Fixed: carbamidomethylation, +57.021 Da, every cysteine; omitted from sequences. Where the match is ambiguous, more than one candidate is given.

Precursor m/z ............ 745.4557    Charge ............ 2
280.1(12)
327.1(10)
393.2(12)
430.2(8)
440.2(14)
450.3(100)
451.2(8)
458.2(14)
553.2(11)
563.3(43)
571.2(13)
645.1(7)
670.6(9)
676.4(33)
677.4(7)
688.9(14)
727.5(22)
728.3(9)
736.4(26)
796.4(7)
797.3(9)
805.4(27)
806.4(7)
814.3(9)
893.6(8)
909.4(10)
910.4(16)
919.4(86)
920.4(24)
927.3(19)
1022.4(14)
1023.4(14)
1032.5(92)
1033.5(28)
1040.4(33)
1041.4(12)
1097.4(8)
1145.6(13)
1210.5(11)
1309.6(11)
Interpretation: ISGSILNELIGLVR(+6.02)
Estimated confidence: 0.99
Modified residues: a heavy SILAC label on R14 | Calculated mass: 1488.8971 Da | Mass error: -0.2 ppm | Share of listed intensity explained: 92% | Bond coverage: 12 of 13 | Source protein: Cullin-associated NEDD8-dissociated protein 1 (CAND1, Q86VP6) | Protein positions: 730-743 | Order not shown by the fragments: G3-S4
Peak labels:
y4 450.3
y9 1032.5
y8 919.4
y5 563.3
b10 1040.4
y6 676.4
y9 isotope 1033.5
y7 805.4
p-18^2+ 736.4
y8 isotope 920.4
b9 927.3
b9-17 910.4
b10-17 1023.4
b5-18 440.2
b5 458.2
y13^2+ 688.9
y10 1145.6
b6 571.2
y3 393.2
b10 isotope 1041.4
y2 280.1
b6-18 553.2
b13 1309.6
b12 1210.5
b9-18 909.4
b4-18 327.1
b8 814.3
b8-17 797.3
b11 1097.4
a5 430.2
y12^2+ 645.1
y7 isotope 806.4
b8-18 796.4
y6 isotope 677.4

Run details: Sample species: Homo sapiens. Sample details: strain: 293T; material: cell lysate; extract: streptavidin affinity purification. The proteins were cleaved with trypsin. Spectra from LTQ Orbitrap Velos. Expect fragment mass errors of up to 0.5 m/z.